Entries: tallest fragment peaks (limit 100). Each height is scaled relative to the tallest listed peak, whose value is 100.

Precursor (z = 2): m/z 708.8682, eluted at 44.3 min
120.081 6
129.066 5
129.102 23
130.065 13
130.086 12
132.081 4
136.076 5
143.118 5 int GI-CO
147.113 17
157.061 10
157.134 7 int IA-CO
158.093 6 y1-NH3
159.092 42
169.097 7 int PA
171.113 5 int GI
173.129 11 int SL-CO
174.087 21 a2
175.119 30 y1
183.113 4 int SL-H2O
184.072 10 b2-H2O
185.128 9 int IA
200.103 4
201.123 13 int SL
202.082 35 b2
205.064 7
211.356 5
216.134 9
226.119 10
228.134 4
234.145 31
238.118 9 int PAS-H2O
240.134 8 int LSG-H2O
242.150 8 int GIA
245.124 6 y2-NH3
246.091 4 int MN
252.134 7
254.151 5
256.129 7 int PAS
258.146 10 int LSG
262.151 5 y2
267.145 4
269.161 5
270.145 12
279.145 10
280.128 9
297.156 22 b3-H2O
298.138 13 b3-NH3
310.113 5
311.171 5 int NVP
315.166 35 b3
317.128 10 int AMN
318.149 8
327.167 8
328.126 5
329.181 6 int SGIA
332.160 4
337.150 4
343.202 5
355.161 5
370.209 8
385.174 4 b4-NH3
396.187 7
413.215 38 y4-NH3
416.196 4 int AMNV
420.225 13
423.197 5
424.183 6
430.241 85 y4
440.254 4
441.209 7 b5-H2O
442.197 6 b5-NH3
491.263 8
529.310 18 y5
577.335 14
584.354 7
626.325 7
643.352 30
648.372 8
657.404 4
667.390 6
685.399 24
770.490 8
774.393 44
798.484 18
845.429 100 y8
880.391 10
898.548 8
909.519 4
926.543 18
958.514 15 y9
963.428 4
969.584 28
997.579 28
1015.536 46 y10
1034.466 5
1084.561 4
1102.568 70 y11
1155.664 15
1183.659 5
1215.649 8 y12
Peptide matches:
1. NSLSGIAMNVPASR | 0.99
PTMs: none | Precursor error: +1.9 ppm | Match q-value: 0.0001 | Neutral mass: 1415.722 Da
Probable second peptide in the scan: RVTLNTLQAWSK/2 at m/z 708.90, with y1 147.113, y2 234.145, y3 420.225, y4 491.263, b5 584.354, b6 685.399, b7 798.484, b8 926.543, b9 997.579, b10 1183.659

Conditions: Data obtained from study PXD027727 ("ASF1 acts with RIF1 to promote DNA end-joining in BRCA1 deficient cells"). The sample was sourced from Homo sapiens. Sample conditions: strain: HEK293T; material: cells; genotype: overexpression of SFB-tagged ASF1B; treatment: bait: SFB-ASF1B; extract: tandem affinity purification. The proteins underwent trypsin digestion. Recorded with HCD fragmentation (instrument: Q Exactive HF).